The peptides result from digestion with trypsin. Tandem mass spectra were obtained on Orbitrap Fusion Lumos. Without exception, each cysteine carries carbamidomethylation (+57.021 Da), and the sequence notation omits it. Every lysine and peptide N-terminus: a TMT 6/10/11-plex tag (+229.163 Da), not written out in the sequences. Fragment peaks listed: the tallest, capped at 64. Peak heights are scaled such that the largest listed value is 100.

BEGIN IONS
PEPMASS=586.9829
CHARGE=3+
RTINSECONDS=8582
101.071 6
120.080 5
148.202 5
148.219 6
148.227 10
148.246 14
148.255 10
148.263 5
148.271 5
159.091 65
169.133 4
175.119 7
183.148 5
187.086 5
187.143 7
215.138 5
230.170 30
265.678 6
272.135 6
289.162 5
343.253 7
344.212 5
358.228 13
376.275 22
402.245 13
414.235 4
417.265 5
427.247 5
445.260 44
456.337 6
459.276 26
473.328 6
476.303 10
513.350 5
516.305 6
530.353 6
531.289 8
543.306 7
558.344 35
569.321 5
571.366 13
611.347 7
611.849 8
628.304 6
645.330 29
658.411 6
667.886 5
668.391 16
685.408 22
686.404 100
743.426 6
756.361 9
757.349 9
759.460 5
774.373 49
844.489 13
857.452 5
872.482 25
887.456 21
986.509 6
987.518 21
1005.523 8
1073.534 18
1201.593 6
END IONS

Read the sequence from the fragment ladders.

A precursor at m/z 586.9829 with charge 3+ means a neutral mass of 1757.927 Da.

Stepping through the y ions from the C-terminus, beginning from water plus a proton (19.018):
y1 175.119: +156.101 = R
y2 289.162: +114.043 = N
y3 402.245: +113.083 = L/I
y4 531.289: +129.044 = E
y5 645.330: +114.041 = N
y6 774.373: +129.043 = E
y7 887.456: +113.083 = L/I
y8 1073.534: +186.078 = W
y9 1201.593: +128.059 = Q
Gap from the last y ion to MH+: 557.34 = a stretch that the mass alone does not identify

From the N-terminus, the b series, with one proton (1.007) as its origin:
b1 344.212: +343.205 = N with the terminal +229.16
b2 445.260: +101.048 = T
b3 558.344: +113.084 = L/I
b4 686.404: +128.060 = Q
b5 872.482: +186.078 = W

The spectrum is assigned to NTIQWLENELNR, calculated mass 1757.926 Da. The ladders do not distinguish L from I.

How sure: secure
Peak annotations: imm Q at 101.071, imm W at 159.091, y(1) at 175.119, internal TI-CO at 187.143, internal TI at 215.138, cleaved tag at 230.170, y(2)-NH3 at 272.135, y(2) at 289.162, b(1) at 344.212, y(3) at 402.245, a(2) at 417.265, b(2)-H2O at 427.247, b(2) at 445.260, a(3) at 530.353, y(4) at 531.289, b(3) at 558.344, y(5)-NH3 at 628.304, y(5) at 645.330, a(4) at 658.411, b(4)-H2O at 668.391, b(4) at 686.404, y(6)-H2O at 756.361, y(6)-NH3 at 757.349, y(6) at 774.373, a(5) at 844.489, b(5) at 872.482, y(7) at 887.456, y(8) at 1073.534, y(9) at 1201.593